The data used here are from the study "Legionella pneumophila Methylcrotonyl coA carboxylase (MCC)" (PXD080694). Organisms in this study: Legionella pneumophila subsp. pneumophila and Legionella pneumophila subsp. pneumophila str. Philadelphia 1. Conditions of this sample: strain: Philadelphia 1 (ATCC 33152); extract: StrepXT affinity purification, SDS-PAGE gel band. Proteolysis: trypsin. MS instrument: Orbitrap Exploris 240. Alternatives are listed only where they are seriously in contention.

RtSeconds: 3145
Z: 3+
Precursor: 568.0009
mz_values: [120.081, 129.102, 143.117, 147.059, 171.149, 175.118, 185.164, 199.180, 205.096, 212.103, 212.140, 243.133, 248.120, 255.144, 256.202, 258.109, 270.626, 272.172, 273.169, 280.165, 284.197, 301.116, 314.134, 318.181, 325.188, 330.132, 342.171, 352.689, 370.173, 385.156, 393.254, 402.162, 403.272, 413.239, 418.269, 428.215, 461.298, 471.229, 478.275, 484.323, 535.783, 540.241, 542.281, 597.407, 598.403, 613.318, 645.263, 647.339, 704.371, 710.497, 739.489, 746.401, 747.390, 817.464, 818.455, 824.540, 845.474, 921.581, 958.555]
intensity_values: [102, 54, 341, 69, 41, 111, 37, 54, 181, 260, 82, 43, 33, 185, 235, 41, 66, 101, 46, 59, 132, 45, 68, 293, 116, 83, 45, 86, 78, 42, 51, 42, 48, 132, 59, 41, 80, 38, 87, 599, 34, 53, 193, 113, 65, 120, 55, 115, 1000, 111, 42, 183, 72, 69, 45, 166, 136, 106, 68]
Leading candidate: [Carbamidomethyl]-IIEEAPAPNLLPVLR
Est. probability: 75%
Precursor neutral mass: 1700.981 Da
Peak identities:
143.117 → a1
175.118 → y1
256.202 → a2
284.197 → b2
325.188 → int PNL
330.132 → int EEA
413.239 → b3
461.298 → y8^2
484.323 → y4
542.281 → b4
597.407 → y5
613.318 → b5
710.497 → y6
824.540 → y7
921.581 → y8